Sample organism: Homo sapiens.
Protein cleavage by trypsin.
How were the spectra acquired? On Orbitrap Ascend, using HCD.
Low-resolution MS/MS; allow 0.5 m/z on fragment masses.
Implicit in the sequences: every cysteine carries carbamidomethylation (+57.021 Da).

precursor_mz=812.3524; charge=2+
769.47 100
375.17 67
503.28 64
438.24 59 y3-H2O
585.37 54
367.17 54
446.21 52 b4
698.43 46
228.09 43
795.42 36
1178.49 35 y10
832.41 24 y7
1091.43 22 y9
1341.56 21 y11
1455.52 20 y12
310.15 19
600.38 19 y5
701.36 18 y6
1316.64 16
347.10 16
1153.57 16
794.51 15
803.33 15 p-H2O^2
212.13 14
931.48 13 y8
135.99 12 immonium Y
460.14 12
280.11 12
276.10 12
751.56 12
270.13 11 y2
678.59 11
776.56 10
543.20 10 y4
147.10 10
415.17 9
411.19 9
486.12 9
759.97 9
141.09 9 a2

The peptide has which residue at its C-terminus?
Lysine, symbol K.

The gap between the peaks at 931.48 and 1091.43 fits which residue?
A difference of 159.95 is observed; it matches cysteine (C) with carbamidomethylation, residue mass 160.03.

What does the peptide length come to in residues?
It has 14 residues.

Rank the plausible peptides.
1. APNYSCVMTGSWDK[Label:13C(6)15N(2)], 99%

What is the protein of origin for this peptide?
mRNA export factor RAE1 (RAE1, P78406), residues 138 to 151.

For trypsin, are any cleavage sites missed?
None.